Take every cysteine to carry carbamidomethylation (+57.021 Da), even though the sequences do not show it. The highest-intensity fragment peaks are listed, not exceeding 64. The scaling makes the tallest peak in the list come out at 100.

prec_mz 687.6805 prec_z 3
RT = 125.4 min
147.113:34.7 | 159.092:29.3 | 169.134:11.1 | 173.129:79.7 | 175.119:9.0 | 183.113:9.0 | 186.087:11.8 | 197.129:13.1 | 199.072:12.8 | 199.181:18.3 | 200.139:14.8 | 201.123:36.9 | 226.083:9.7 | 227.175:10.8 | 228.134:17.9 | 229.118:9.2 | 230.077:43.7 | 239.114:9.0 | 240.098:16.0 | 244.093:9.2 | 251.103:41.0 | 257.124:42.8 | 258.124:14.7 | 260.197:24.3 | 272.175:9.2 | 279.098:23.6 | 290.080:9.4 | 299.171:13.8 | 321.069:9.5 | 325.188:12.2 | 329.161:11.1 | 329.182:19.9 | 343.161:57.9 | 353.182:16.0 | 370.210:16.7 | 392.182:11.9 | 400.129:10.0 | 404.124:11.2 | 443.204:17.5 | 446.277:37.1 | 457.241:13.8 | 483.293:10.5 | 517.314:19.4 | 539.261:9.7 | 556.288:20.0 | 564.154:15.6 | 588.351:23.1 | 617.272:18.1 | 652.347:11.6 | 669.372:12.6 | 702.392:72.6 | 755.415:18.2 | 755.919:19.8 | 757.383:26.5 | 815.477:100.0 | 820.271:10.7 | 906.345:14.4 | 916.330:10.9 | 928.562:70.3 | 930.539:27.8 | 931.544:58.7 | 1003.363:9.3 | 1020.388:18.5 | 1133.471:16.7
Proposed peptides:
* TVQQCCENILLNAAWLK 0.99
Modified residues: only the fixed ones
Chemical formula: C89H145N25O27S2
Theoretical neutral mass: 2060.0183 Da
Precursor mass error: +0.7 ppm
Matched intensity: 62%
Backbone bonds with an ion: 14 of 16
Protein: Aminopeptidase (npepps, A0A8C4HM82)
Species: Dicentrarchus labrax
Order taken from the database: T1-V2, C6-E7
Peak assignments:
y1: 147.113
y2: 260.197
y3: 446.277
y4: 517.314
y5: 588.351
y6: 702.392
y7: 815.477
y8: 928.562
b2: 201.123
b3: 329.182
b4: 457.241
b5: 617.272
b7: 906.345
b8: 1020.388
b9: 1133.471
b2-H2O: 183.113
b8-NH3: 1003.363
a2: 173.129
internal-NA: 186.087
internal-IL-CO: 199.181
internal-VQ-CO: 200.139
internal-EN-H2O: 226.083
internal-IL: 227.175
internal-VQ: 228.134
internal-EN: 244.093
internal-QQ: 257.124
internal-AW: 258.124
internal-CE: 290.080
internal-LNA: 299.171
internal-CC: 321.069
internal-AAW: 329.161
internal-LNAA: 370.210
internal-CEN: 404.124
internal-NAAW: 443.204
internal-CCEN: 564.154
imm. W: 159.092

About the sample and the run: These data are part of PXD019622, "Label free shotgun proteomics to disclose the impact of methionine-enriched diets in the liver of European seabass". Organism: Dicentrarchus labrax. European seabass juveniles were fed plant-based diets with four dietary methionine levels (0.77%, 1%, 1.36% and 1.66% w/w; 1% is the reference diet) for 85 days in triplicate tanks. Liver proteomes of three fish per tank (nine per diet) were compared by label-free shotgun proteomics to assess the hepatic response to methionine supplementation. Recorded for this sample: material: liver; time: 85 days of feeding. Digested with trypsin. Instrument of acquisition: Q Exactive.